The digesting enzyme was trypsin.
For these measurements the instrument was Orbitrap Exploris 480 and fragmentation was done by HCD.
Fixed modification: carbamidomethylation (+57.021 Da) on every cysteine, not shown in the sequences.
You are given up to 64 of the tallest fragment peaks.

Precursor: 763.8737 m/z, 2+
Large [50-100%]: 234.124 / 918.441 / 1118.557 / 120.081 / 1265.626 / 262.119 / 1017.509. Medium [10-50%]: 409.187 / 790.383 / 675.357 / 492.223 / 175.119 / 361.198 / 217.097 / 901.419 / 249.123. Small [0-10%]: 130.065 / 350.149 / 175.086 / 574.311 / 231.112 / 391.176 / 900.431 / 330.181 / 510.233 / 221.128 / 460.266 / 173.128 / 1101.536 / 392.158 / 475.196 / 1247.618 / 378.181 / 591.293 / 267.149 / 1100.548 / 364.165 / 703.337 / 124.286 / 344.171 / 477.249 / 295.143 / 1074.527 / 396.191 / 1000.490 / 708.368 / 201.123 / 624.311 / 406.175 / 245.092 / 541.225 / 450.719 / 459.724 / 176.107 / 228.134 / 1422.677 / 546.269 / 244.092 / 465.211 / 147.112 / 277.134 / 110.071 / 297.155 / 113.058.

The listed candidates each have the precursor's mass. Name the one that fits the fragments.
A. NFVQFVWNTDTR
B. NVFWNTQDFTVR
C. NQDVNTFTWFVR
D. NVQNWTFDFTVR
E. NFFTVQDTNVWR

Choose E, NFFTVQDTNVWR.

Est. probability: 0.99
Assignments: immonium F 120.081, TV-28 internal 173.128, y_1 175.119, TV internal 201.123, FT-28 internal 221.128, VQ internal 228.134, FT-18 internal 231.112, a_2 234.124, QD internal 244.092, b_2-17 245.092, FT internal 249.123, b_2 262.119, FF-28 internal 267.149, FF internal 295.143, y_2-17 344.171, y_2 361.198, FFT-18 internal 378.181, b_3-18 391.176, b_3-17 392.158, FFT internal 396.191, b_3 409.187, y_7-18^2+ 450.719, y_7^2+ 459.724, y_3 460.266, b_4-18 492.223, b_4 510.233, y_4 574.311, b_5-18 591.293, y_10-18^2+ 624.311, y_5 675.357, y_6 790.383, y_7-18 900.431, y_7-17 901.419, y_7 918.441, y_8-17 1000.490, y_8 1017.509, y_9-18 1100.548, y_9-17 1101.536, y_9 1118.557, y_10-18 1247.618, y_10 1265.626